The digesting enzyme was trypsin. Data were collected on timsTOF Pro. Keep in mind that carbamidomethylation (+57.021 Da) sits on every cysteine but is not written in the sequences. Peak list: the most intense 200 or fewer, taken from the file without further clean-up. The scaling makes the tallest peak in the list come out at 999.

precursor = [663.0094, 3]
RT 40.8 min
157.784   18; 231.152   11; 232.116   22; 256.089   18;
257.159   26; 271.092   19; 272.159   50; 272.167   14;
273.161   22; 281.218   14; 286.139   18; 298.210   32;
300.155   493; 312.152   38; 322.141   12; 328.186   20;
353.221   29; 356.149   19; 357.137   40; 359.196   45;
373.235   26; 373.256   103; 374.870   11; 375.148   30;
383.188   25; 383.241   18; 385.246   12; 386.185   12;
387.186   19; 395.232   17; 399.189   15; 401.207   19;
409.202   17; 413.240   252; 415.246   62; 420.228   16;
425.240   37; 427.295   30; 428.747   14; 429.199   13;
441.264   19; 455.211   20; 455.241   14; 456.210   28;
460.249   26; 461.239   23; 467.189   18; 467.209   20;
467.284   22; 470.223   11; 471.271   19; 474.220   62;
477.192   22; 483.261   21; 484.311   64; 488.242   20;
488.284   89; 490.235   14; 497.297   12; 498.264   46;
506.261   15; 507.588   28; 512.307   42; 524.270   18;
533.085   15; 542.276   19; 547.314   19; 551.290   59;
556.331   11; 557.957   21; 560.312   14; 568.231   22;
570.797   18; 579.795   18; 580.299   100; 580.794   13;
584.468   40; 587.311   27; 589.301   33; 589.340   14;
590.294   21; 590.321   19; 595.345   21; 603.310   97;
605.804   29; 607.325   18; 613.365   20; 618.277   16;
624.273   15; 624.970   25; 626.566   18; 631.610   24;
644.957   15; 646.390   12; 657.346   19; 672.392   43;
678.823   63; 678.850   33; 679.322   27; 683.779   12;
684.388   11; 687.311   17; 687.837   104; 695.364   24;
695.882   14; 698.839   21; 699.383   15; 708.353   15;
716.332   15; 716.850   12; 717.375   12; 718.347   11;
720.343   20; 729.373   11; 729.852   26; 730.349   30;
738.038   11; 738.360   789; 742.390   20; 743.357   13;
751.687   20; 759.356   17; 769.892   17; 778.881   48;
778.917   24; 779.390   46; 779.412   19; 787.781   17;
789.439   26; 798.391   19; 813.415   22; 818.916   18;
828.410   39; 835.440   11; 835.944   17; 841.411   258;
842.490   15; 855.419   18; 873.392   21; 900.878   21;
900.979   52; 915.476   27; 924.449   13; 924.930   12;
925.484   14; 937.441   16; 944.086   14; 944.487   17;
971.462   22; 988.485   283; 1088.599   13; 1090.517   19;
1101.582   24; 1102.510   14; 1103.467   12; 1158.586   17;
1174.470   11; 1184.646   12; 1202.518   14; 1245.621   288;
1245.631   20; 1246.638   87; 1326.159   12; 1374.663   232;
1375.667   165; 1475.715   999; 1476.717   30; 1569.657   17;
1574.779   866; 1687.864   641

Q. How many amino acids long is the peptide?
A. Length: 18 residues.

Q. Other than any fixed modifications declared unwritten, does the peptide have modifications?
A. No modification to report.

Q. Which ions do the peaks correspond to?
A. 373.256 is y3 +VVR | 488.284 is y4 +D | 603.310 is y5 +D | 841.411 is y7 +TH | 988.485 is y8 +F | 551.290 is y9++ +I | 1158.586 is y10 +G | 579.795 is y10++ | 1245.621 is y11 +S | 1374.663 is y12 +E | 687.837 is y12++ | 1475.715 is y13 +T | 738.360 is y13++ | 1574.779 is y14 +V | 1687.864 is y15 +L | 900.979 is y16++ +L | 300.155 is b3 +DAL | 413.240 is b4 +L | 512.307 is b5 +V | 257.159 is y2-NH3 | 971.462 is y8-NH3 | 570.797 is y10-H2O++ | 729.852 is y13-NH3++ | 395.232 is b4-H2O | 595.345 is b6-H2O | 272.159 is a3 | 385.246 is a4 | 484.311 is a5 | 298.210 is internal ALL | 375.148 is internal TESG | 386.185 is internal FTH | 387.186 is internal ESGI | 427.295 is internal LLVT | 429.199 is internal DDVV | 467.189 is internal HDDV | 273.161 is a3 13C | 730.349 is y13-NH3++ 13C | 1375.667 is y12 13C | 1476.717 is y13 13C

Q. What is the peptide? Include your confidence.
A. DALLVTESGIFTHDDVVR (99%)

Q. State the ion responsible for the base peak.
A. The peak at m/z 1475.715 comes from y13, that is, the last 13 residues (TESGIFTHDDVVR), charge 1+.

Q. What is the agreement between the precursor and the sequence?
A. The error is +0.3 ppm relative to the theoretical m/z of 663.0092.

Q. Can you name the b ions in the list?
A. b3, b4 and b5.